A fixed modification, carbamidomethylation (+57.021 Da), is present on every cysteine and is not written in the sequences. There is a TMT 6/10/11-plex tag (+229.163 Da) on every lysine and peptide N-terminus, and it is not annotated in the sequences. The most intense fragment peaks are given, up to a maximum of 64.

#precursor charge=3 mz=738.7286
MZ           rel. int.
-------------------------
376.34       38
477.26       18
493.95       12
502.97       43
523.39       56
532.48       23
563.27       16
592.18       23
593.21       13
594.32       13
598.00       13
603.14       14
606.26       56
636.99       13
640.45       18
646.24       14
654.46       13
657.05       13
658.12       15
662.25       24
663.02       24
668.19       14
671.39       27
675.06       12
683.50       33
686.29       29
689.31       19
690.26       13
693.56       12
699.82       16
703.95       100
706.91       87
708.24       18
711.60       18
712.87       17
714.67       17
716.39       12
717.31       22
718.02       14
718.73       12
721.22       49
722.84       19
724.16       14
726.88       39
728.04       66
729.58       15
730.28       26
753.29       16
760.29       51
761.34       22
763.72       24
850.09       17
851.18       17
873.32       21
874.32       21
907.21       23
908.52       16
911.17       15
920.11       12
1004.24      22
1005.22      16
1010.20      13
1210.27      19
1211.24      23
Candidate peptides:
1) YAEAGEGPISHLATTALQR	almost certain
PTMs: only the fixed ones; Chemical formula: C94[13C]4H157N26[15N]O31; Mass error: -0.2 ppm; Intensity explained: 26%; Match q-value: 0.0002; Source protein: Microsomal triglyceride transfer protein large subunit (MTTP, P55157); Location: 492-510; Protein's organism: Homo sapiens; Order not fixed by the main ion series: Y1-G5, I9-H11, T14-R19
Fragment annotation:
m/z 728.04: b12^2
m/z 606.26: y11^2
m/z 760.29: y7
m/z 721.22: b5
m/z 671.39: b11^2
m/z 907.21: b7
m/z 761.34: y7 iso1
m/z 1004.24: b8
m/z 873.32: y8
m/z 689.31: y6
m/z 850.09: b6
m/z 1005.22: b8 iso1
m/z 654.46: y12^2

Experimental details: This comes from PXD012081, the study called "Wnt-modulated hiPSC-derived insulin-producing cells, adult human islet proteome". The specimen is from Homo sapiens. The sample: run type: fraction series; material: hiPSC-derived pancreatic endocrine cells and adult pancreatic islets (mixed in TMT pool); extract: basic pH reversed-phase peptide fraction. Proteolysis: trypsin. Acquired on Orbitrap Fusion with CID. Fragment m/z values are accurate only to about 0.5.